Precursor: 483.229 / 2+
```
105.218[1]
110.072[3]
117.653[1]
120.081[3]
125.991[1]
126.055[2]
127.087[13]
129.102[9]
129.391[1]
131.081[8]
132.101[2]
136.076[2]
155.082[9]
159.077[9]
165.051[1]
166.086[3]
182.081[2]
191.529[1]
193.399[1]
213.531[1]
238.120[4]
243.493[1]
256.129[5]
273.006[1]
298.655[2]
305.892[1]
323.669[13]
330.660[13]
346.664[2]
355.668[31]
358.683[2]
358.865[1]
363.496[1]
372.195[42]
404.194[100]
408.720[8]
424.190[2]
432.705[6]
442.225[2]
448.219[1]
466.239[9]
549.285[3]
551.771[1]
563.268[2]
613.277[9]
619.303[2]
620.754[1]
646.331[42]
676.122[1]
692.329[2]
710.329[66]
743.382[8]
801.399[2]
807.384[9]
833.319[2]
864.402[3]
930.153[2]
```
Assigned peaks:
| m/z | ion |
|---|---|
| 166.09 | y1 +F |
| 466.24 | y4 +GSR |
| 613.28 | y5 +M[+15.9949] |
| 710.33 | y6 +P |
| 355.67 | y6²⁺ |
| 807.38 | y7 +P |
| 404.19 | y7²⁺ |
| 864.40 | y8 +G |
| 432.71 | y8²⁺ |
| 159.08 | b2 +TG |
| 256.13 | b3 +P |
| 646.33 | y6-CH4SO |
| 323.67 | y6-CH4SO²⁺ |
| 346.66 | y6-H2O²⁺ |
| 743.38 | y7-CH4SO |
| 372.20 | y7-CH4SO²⁺ |
| 424.19 | y8-NH3²⁺ |
| 238.12 | b3-H2O |
| 131.08 | a2 |
| 127.09 | internal GP-CO |
| 155.08 | internal GP |
| 120.08 | F immonium |
What it could be: {"TGPPM[+15.9949]GSRF": 0.99}
Modified residues: oxidation on M5
Chemical formula: C41H64N12O13S
Theoretical neutral mass: 964.4437 Da
Protein's organism: Homo sapiens
Residues the ladder does not order: G6-R8

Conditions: In terms of species, the sample is from Homo sapiens. Precursors were fragmented using HCD.